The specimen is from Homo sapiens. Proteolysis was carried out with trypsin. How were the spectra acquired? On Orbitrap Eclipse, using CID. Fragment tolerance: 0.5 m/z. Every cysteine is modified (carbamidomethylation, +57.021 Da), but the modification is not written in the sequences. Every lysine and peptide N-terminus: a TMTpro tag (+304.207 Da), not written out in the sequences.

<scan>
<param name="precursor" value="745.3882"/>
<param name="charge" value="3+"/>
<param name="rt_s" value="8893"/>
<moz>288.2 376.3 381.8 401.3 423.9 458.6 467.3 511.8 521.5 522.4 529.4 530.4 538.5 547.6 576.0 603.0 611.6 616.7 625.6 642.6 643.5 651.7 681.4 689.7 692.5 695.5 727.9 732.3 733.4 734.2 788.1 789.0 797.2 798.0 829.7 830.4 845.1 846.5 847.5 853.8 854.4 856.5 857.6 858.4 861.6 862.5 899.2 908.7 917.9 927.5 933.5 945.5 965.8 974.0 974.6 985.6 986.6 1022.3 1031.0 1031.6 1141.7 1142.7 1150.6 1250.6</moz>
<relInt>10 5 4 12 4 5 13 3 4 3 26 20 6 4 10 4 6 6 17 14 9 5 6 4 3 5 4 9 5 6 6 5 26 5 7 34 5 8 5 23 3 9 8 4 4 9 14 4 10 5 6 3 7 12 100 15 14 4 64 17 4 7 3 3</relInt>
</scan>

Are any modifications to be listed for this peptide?
No.

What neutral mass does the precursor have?
The value is 2233.143 Da, the product of (m/z − 1.00728) and 3.

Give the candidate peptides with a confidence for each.
AGNGQNSCGVEDVLQLLR
Assignment confidence: high, 99%

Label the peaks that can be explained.
288.2 is y2+, 376.3 is b1+, 401.3 is y3+, 467.3 is b7++, 529.4 is y4+, 576.0 is b9++, 625.6 is b10++, 642.6 is y5+, 732.3 is b5+, 733.4 is b5+ isotope, 797.2 is b13++, 846.5 is b6+, 847.5 is b6+ isotope, 853.8 is b14++, 856.5 is y7+, 917.9 is b15++, 933.5 is b7+, 974.0 is b16++, 985.6 is y8+, 1031.0 is b17++, 1141.7 is y10+, 1150.6 is b9+

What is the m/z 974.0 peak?
At m/z 974.0: b16++, corresponding to the first 16 residues (AGNGQNSCGVEDVLQL), charge 2+.

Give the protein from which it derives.
E3 ubiquitin-protein ligase HECTD1 (HECTD1, Q9ULT8), residues 1988 to 2005.